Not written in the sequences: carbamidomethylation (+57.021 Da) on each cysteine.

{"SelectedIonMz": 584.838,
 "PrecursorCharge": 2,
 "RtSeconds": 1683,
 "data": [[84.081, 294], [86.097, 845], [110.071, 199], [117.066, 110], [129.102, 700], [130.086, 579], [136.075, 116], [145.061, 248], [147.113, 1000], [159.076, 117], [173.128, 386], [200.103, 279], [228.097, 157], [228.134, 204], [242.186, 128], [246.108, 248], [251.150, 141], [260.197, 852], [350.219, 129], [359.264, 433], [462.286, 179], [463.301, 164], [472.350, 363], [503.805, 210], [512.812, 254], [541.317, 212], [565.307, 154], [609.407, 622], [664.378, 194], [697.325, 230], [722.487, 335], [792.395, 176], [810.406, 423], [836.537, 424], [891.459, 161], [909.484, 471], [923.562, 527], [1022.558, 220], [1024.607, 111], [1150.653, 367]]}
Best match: SGTSNLHLVLK (confident)
Cleavages seen: 10 of 10
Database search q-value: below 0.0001
Protein match: eIF-2-alpha kinase activator GCN1 (SMACR_07644, A0A8S8ZWV6)
Protein positions: 665-675
Organism: Sordaria macrospora
Observed mass: 1167.661 Da
Labelled peaks: 147.113 is y1 | 260.197 is y2 | 359.264 is y3 | 472.350 is y4 | 609.407 is y5 | 722.487 is y6 | 836.537 is y7 | 923.562 is y8 | 462.286 is y8^2 | 1024.607 is y9 | 512.812 is y9^2 | 541.317 is y10^2 | 145.061 is b2 | 246.108 is b3 | 697.325 is b7 | 810.406 is b8 | 909.484 is b9 | 1022.558 is b10 | 129.102 is y1-H2O | 130.086 is y1-NH3 | 242.186 is y2-H2O | 503.805 is y9-H2O^2 | 228.097 is b3-H2O | 792.395 is b8-H2O | 891.459 is b9-H2O | 117.066 is a2 | 159.076 is int GT | 228.134 is int NL | 251.150 is int LH | 350.219 is int HLV | 463.301 is int LHLV | 84.081 is immonium K-NH3 | 86.097 is immonium L/I | 110.071 is immonium H

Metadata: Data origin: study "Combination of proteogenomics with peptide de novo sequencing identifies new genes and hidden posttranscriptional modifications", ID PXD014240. The sample was taken from Sordaria macrospora. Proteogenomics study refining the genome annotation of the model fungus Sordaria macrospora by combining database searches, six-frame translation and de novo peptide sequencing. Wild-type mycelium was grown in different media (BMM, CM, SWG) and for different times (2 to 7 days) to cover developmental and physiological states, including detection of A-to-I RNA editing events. Recorded for this sample: strain: R19027 (wild type); genotype: wild type; genome: PRJNA391581; material: mycelium; time: 7 days; medium: BMM liquid medium; method: trypsin digestion, pH 8. The digesting enzyme was trypsin.